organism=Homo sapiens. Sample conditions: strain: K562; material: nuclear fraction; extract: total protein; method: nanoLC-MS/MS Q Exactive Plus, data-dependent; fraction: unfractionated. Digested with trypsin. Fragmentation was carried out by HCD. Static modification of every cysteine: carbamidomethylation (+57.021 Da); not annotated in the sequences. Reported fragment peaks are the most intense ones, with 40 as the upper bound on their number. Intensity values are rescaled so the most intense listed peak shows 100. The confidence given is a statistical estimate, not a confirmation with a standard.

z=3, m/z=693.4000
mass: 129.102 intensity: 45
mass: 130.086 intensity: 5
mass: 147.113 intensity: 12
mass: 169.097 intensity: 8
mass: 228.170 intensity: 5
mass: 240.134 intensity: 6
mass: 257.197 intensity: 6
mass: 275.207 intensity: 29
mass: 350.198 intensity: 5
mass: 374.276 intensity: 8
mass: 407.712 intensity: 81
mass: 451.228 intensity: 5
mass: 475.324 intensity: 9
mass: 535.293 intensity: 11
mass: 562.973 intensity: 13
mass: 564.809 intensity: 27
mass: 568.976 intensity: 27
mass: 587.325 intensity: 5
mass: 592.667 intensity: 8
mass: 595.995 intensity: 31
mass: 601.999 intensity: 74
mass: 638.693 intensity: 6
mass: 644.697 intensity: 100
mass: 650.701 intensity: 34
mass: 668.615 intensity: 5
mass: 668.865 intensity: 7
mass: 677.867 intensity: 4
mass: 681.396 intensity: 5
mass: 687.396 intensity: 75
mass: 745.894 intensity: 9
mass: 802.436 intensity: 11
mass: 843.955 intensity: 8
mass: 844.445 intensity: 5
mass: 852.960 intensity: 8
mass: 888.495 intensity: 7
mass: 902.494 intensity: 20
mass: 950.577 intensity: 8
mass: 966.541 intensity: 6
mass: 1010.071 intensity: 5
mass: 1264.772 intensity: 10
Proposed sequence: RAVSREDSVKPGAHLTVKK
ID confidence: 99%
Could also be: none close
Modified residues: none
Elemental formula: C89H156N30O27
Calculated monoisotopic mass: 2077.1756 Da
Protein: Heterogeneous nuclear ribonucleoprotein A3 (HNRNPA3, P51991)
Order not fixed by the main ion series: R1-E6, V9-K10, P11-H14
Assignments: y1-H2O (129.10), y1-NH3 (130.09), y1 (147.11), internal VK (228.17), y2-H2O (257.20), y2 (275.21), b6++ (350.20), y3 (374.28), b7++ (407.71), b8++ (451.23), y4 (475.32), b10++ (564.81), y13-H2O++ (681.40), precursor-H2O+++ (687.40), b14++ (745.89), b15++ (802.44), b16-H2O++ (843.96), b16-NH3++ (844.45), b16++ (852.96), b17++ (902.49), y9 (950.58), b18++ (966.54), y12 (1264.77)